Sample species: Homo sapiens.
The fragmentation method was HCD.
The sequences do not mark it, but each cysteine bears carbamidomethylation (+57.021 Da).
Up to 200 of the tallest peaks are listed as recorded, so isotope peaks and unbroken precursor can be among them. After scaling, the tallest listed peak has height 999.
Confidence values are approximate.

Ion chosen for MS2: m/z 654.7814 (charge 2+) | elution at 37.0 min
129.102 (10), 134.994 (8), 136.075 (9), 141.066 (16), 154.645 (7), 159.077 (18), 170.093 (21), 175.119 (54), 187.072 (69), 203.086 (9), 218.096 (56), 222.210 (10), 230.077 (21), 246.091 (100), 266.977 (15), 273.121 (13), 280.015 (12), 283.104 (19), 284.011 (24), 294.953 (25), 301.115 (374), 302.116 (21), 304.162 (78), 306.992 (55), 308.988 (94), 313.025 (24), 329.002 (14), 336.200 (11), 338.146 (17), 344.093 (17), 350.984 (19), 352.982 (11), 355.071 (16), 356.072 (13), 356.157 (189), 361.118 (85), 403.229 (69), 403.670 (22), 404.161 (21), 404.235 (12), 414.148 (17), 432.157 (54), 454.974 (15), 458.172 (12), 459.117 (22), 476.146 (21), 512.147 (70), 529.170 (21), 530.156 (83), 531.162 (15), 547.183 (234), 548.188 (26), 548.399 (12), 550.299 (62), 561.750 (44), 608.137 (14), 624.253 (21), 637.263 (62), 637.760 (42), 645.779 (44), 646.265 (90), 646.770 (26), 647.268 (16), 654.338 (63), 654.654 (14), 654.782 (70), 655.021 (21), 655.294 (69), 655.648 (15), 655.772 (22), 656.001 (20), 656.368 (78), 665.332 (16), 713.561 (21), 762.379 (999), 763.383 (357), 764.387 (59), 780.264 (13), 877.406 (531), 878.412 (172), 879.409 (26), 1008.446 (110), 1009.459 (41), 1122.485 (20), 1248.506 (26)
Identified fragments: y1 +R = 175.119, y2 +E = 304.162, y3 +V = 403.229, y4 +F = 550.299, y5 +D = 665.332, y6 +P = 762.379, y7 +D = 877.406, y8 +M = 1008.446, y9 +N = 1122.485, y9++ = 561.750, b2 +AD = 187.072, b3 +N = 301.115, b4 +M = 432.157, b5 +D = 547.183, b3-H2O = 283.104, b4-H2O = 414.148, b5-H2O = 529.170, b5-NH3 = 530.156, a2 = 159.077, a3 = 273.121, a4 = 404.161, p-H2O++ = 645.779, p-NH3++ = 646.265, p++ = 654.782, internal-NM-CO = 218.096, internal-DN = 230.077, internal-NM = 246.091, internal-DNM = 361.118, internal-NMDP = 458.172, internal-DNMD = 476.146, b3 isotope = 302.116, y3 isotope = 404.235, b5-NH3 isotope = 531.162, b5 isotope = 548.188, p-NH3++ isotope = 646.770, p-NH3++ 2nd isotope = 647.268, y6 isotope = 763.383, y6 2nd isotope = 764.387, y7 isotope = 878.412, y7 2nd isotope = 879.409
Likeliest peptide: ADNMDPDFVER (almost certain)
Chemical formula: C54H81N15O21S | Monoisotopic mass: 1307.5452 Da | Error: +2.3 ppm | Bonds covered: 9 of 10 | From protein: Sorting nexin-4 (SNX4, O95219) | Location: 143-153 | Precursor neutral mass: 1307.548 Da | Residues the ladder does not order: A1-D2